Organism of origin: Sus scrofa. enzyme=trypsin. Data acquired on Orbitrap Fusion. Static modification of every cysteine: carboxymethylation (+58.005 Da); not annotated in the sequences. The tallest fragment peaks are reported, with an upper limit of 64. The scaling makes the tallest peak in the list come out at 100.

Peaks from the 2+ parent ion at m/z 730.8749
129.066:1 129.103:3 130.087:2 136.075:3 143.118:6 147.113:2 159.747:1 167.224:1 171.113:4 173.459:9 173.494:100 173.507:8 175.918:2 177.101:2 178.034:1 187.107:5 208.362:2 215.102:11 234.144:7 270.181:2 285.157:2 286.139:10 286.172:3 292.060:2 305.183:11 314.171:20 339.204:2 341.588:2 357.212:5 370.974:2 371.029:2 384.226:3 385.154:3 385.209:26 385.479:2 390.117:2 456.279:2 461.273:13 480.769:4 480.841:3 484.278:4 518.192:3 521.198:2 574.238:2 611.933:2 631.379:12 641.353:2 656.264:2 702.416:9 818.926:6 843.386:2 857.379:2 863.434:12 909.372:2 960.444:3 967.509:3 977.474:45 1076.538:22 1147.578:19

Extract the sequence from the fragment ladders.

With m/z 730.8749 and charge 2+, the precursor has a neutral mass of 1459.735 Da.

y ladder, starting at 19.018 for water plus a proton, read from the C-terminus:
y1 147.113: +128.095 = K
y2 234.144: +87.031 = S
y3 305.183: +71.039 = A
y? 461.273: +156.090 = a gap, perhaps R, or G + V
y? 631.379: +170.106 = a gap, perhaps A + V, or G + L/I
y? 702.416: +71.037 = A
y? 863.434: +161.018 = C(+58.01)
y? 977.474: +114.040 = N
y? 1076.538: +99.064 = V
y? 1147.578: +71.040 = A
Difference between MH+ and the last y ion: 313.16 = residues not identified by this step

Series: b; read from: N-terminus; start: a proton (1.007):
b2 215.102: +214.095 = a gap, perhaps D + V
b3 314.171: +99.069 = V
b4 385.209: +71.038 = A
b5 484.278: +99.069 = V

Together the steps give [214.095 Da]VAVNCA[170.106 Da][156.090 Da]ASK, with each open stretch written as its mass.

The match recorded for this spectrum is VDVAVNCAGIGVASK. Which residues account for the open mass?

- VD: calculated 214.095, observed 214.095
- GI: calculated 170.106, observed 170.106
- GV: calculated 156.090, observed 156.090
Total: 1459.734 Da calculated, 1459.735 Da from the precursor.

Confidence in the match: 0.99
Labelled peaks:
147.11	y1
234.14	y2
305.18	y3
461.27	y5
631.38	y7
702.42	y8
863.43	y9
977.47	y10
1076.54	y11
1147.58	y12
215.10	b2
314.17	b3
385.21	b4
484.28	b5
129.10	y1-H2O
130.09	y1-NH3
960.44	y10-NH3
187.11	a2
357.21	a4
456.28	a5
129.07	internal AG
143.12	internal VA-CO
171.11	internal VA
270.18	internal VAV
285.16	internal AVN
286.14	internal DVA
384.23	internal VAVN